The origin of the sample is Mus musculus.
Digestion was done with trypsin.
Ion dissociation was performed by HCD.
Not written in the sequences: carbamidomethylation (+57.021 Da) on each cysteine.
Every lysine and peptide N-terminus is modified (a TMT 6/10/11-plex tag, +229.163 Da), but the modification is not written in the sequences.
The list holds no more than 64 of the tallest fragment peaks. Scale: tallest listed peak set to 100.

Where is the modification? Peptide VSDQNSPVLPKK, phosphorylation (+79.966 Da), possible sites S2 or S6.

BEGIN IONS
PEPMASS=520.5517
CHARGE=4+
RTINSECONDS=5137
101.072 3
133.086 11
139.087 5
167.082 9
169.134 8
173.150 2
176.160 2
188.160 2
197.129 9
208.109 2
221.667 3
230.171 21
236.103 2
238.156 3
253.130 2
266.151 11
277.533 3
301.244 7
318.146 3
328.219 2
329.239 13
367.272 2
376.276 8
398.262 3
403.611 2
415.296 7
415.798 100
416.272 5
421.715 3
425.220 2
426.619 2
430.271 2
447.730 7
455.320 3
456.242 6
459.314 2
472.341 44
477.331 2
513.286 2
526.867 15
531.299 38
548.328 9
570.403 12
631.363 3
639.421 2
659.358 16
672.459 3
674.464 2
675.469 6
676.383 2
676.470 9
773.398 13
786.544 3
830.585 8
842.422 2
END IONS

S6 accounts for b(3) at 531.299, b(4) at 659.358 and b(5) at 773.398, which S2 cannot do. site: S6 | peptide: VSDQNS(+79.97)PVLPKK.

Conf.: confident
Labelled peaks: {"immonium Q": 101.072, "internal PV-28": 169.134, "internal PV": 197.129, "whole tag": 230.171, "y(3)^3+": 277.533, "a(1)": 301.244, "b(1)": 329.239, "y(2)^2+": 367.272, "y(1)": 376.276, "b(2)-18": 398.262, "y(3)^2+": 415.798, "b(2)": 416.272, "internal PK": 455.320, "y(4)^2+": 472.341, "b(3)-18": 513.286, "b(3)": 531.299, "y(6)^2+": 570.403, "a(4)": 631.363, "b(4)": 659.358, "b(5)": 773.398, "y(3)": 830.585, "b(6)-98": 842.422}